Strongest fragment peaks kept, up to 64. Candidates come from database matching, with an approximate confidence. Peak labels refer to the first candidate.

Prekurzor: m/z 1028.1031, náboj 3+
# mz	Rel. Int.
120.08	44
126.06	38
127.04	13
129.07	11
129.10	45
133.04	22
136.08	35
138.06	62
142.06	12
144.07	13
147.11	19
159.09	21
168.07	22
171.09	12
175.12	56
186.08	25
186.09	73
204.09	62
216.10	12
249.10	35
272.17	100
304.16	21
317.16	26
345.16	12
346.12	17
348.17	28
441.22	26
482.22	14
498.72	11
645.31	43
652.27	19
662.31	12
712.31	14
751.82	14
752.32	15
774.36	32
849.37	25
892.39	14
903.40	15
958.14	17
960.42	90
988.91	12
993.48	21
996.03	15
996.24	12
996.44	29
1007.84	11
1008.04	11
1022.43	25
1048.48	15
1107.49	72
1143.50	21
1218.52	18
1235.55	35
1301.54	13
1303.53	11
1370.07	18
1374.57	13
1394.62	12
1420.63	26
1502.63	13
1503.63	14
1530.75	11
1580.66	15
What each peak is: 175.12 y1+ +R | 304.16 y2+ +E | 441.22 y3+ +H | 645.31 y5+ +GF | 774.36 y6+ +E | 903.40 y7+ +E | 960.42 y8+ +G | 1107.49 y9+ +F | 1235.55 y10+ +Q | 1420.63 y12+ +GQ | 1580.66 y13+ +C[Carbamidomethyl] | 345.16 b2+ +[Carbamidomethyl]-TW | 482.22 b3+ +H | 712.31 b5+ +TE | 849.37 b6+ +H | 996.44 b7+ +F | 498.72 b7++ | 1143.50 b8+ +F | 1303.53 b9+ +C[Carbamidomethyl] | 652.27 b9++ | 1374.57 b10+ +A | 1502.63 b11+ +Q | 751.82 b11++ | 1218.52 y10-NH3+ | 317.16 a2+ | 1022.43 precursor-NH3+++ | 186.09 internal-GQ | 346.12 internal-QC[Carbamidomethyl]G | 120.08 Imm-F | 133.04 Imm-C(cam) | 159.09 Imm-W | 752.32 b11++ isotope | 1503.63 b11+ isotope
Plausible peptides: {"[Carbamidomethyl]-TWHTEHFFC[Carbamidomethyl]AQC[Carbamidomethyl]GQQFGEEGFHER": "low", "TWH[Carbamidomethyl]TEHFFC[Carbamidomethyl]AQC[Carbamidomethyl]GQQFGEEGFHER": "very low"}
The site of the modification is ambiguous.

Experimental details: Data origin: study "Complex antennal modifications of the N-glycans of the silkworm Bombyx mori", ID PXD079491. Sample from Bombyx mori. Conditions of this sample: extract: HILIC glycopeptide enrichment, trypsin in-solution digest. The proteins underwent trypsin digestion. Fragment spectra were generated by HCD and measured on Q Exactive HF.